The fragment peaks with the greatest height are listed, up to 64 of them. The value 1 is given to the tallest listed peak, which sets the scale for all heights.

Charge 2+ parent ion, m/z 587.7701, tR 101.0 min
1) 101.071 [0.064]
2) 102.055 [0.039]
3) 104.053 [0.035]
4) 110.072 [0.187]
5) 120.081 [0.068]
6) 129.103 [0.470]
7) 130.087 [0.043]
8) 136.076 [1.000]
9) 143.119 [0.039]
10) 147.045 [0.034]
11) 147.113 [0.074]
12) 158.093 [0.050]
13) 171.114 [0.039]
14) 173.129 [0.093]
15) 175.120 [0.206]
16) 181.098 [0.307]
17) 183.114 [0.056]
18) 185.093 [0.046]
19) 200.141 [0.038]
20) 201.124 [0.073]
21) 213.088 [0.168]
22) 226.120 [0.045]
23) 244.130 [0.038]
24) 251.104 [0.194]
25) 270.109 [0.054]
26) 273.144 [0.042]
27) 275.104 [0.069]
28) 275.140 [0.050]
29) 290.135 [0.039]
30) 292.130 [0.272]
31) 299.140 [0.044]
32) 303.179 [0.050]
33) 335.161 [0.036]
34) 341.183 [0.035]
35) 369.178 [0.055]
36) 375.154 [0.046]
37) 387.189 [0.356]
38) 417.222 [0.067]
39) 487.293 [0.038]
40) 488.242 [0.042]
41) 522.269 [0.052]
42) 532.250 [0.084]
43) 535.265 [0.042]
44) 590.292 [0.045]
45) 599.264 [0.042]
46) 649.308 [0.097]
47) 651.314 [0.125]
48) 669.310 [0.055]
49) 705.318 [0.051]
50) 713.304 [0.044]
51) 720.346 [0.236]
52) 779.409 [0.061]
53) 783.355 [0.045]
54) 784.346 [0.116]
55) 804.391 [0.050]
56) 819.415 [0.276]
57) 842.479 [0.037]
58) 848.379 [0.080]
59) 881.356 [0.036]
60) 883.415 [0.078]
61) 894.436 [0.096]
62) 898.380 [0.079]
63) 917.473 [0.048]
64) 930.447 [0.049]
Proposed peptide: YQVANGYM(+15.99)GR
Conf.: 99%
Alternatives: none in contention
Modified residues: oxidation on M8
Calculated mass: 1173.5237 Da
Share of listed intensity explained: 40%
Bonds covered: 5 of 9
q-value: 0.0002
Neutral mass: 1173.526 Da
Ions assigned:
136.08 immonium Y
819.42 y8-CH4SO
292.13 b2
720.35 y7-CH4SO
175.12 y1
784.35 y7
649.31 y6-CH4SO
883.42 y8
275.10 b2-NH3
101.07 immonium Q
158.09 y1-NH3
713.30 y6
599.26 y5
535.27 y5-CH4SO
104.05 immonium M

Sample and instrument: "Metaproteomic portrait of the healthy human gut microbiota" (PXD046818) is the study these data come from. Re-analysis of ten public label-free fecal metaproteomics datasets from healthy adults across several countries, aiming to define core and variable gut microbial functions and taxon contributions to metabolic pathways. Results are rank-based or averaged across datasets because preparation and analytical methods differ. Fecal samples from existing datasets; LC-MS/MS data-dependent label-free acquisition on Orbitrap instruments, no subcellular or offline peptide fractionation; preparation per original studies. enzyme=trypsin. Acquired on orbitrap with HCD.